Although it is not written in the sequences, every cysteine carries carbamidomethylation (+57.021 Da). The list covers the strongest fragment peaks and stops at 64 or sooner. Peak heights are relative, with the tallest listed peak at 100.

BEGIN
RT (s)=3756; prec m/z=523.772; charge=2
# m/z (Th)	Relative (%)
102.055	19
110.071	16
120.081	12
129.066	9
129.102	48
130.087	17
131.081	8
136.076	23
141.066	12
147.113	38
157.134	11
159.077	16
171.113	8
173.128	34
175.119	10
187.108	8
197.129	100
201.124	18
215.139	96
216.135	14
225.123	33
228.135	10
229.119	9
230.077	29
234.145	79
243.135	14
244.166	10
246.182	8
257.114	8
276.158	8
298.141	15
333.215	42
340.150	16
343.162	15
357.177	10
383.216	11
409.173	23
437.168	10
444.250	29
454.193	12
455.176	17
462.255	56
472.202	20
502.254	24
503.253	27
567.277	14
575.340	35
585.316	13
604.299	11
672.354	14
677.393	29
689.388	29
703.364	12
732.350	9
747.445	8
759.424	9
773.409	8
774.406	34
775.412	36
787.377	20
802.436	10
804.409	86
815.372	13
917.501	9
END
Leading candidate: ELDNIEVSK
Reliability: 99%
Other candidates: nothing close
Mods: none
Calculated mass: 1045.5292 Da
Cleavages seen: 8 of 8
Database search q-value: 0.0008
From protein: Cytochrome b-c1 complex subunit 7, mitochondrial (QCR7, P00128)
Organism: Saccharomyces cerevisiae
Peptide ends: one end was not made by the enzyme
Order taken from the database: none
Peak annotations:
  102.055 a1
  129.102 y1-H2O
  130.087 y1-NH3
  147.113 y1
  187.108 int(VS)
  201.124 int(LD-CO)
  215.139 a2
  216.135 y2-H2O
  225.123 b2-H2O
  228.135 int(NI)
  229.119 int(LD)
  230.077 int(DN)
  234.145 y2
  243.135 b2
  333.215 y3
  340.150 b3-H2O
  343.162 int(LDN)
  357.177 int(NIE)
  444.250 y4-H2O
  454.193 b4-H2O
  455.176 b4-NH3
  462.255 y4
  472.202 b4
  567.277 b5-H2O
  575.340 y5
  672.354 y6-NH3
  689.388 y6
  787.377 y7-NH3
  804.409 y7
  917.501 y8

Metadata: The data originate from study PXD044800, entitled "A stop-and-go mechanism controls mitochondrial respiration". Taxon: Saccharomyces cerevisiae. Sample conditions: material: mitochondria. Protease: trypsin. The instrument in this experiment was Orbitrap Exploris 480.